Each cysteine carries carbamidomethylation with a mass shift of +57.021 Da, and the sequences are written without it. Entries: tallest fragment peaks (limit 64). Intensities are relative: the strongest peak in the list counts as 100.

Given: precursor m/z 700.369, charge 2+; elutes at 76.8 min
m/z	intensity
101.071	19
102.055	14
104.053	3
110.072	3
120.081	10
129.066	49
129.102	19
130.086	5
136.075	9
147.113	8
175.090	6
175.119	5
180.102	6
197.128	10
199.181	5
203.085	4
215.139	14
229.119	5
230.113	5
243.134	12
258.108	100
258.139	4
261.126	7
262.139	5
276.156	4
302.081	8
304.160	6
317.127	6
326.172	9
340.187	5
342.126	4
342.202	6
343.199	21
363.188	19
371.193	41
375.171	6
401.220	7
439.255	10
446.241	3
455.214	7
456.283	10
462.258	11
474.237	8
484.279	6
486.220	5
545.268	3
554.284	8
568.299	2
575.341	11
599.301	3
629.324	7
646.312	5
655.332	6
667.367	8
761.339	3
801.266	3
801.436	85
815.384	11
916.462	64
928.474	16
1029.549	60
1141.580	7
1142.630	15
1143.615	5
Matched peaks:
a2	101.07
imm. E	102.06
b2	129.07
y1-H2O	129.10
y1-NH3	130.09
y1	147.11
internal EI-CO	215.14
internal LD	229.12
a3	230.11
internal EI	243.13
b3	258.11
y2	262.14
internal LDP	326.17
internal PEL	340.19
internal ILD	342.20
a4	343.20
y3	363.19
b4	371.19
y7(2+)	401.22
internal ILDP	439.26
internal LDPE	455.21
a5	456.28
y4	462.26
b5	484.28
y5	575.34
b6	599.30
internal PELVTD	655.33
y7	801.44
y8	916.46
y9	1029.55
y10	1142.63
Call: GAEILDPELVTDK (prob. 0.99)
Modifications: none
Theoretical neutral mass: 1398.7242 Da
Intensity explained: 77%
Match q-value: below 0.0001
Apparently also in the isolation window: IM[Oxidation]NVLGEPIDER, charge 2, m/z 701.36; its peaks: y1 175.12, b2 261.13, y2 304.16, b3 375.17, b4 474.24, y5 629.32, y8 928.47, y10 1141.58

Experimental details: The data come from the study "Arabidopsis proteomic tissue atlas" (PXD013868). Source organism: Arabidopsis thaliana. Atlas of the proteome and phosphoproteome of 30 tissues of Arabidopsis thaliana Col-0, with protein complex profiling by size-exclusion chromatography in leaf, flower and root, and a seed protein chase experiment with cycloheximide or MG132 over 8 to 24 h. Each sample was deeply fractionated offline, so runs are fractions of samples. Experimental condition: strain: Columbia-0; genotype: wild type. Digestion of the proteins employed trypsin. For these measurements the instrument was Q Exactive HF and fragmentation was done by HCD.